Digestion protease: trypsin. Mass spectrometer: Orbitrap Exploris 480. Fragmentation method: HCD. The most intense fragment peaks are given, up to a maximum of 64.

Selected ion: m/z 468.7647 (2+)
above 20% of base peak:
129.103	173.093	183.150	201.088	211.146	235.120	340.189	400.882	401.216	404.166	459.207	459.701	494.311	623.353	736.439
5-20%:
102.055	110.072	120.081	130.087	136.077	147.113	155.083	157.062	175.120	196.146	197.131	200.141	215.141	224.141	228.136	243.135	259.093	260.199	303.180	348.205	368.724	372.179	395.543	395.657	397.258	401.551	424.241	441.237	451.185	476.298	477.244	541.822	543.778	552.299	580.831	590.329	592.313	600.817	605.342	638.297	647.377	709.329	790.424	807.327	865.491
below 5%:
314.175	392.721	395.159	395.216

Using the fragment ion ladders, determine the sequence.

From precursor m/z 468.7647 and charge 2+, the neutral mass comes to 935.515 Da.

The y series is read from the C-terminus and starts from water plus a proton (19.018):
y1 147.113: +128.095 = K
y2 260.199: +113.086 = L/I
y3 397.258: +137.059 = H
y4 494.311: +97.053 = P
y5 623.353: +129.042 = E
y6 736.439: +113.086 = L/I
y7 865.491: +129.052 = E
Intact peptide (MH+) less the final y ion: 71.03 = A

b ladder, starting at 1.007 for a proton, read from the N-terminus:
b2 201.088: +200.081 = a gap that fits A + E, or C + P (order open)
b3 314.175: +113.087 = L/I
b? 790.424: +476.249 = an unresolved gap
Interval from the last b ion to the full peptide (MH+ less H2O): 128.09 = K

The peptide assignment is AEIEPHLK, for which the calculated mass is 935.508 Da. The masses do not tell L from I, so that choice is not read from the ladders.

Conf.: almost certain
Explained peaks: 147.113 (y1), 260.199 (y2), 397.258 (y3), 494.311 (y4), 623.353 (y5), 736.439 (y6), 368.724 (y6^2), 865.491 (y7), 201.088 (b2), 314.175 (b3), 790.424 (b7), 129.103 (y1-18), 130.087 (y1-17), 476.298 (y4-18), 605.342 (y5-18), 303.180 (y5-18^2), 424.241 (y7-18^2), 173.093 (a2), 215.141 (internal EI-28), 235.120 (internal PH), 243.135 (internal EI), 340.189 (internal IEP), 348.205 (internal PHL), 372.179 (internal EIE), 102.055 (immonium E), 110.072 (immonium H)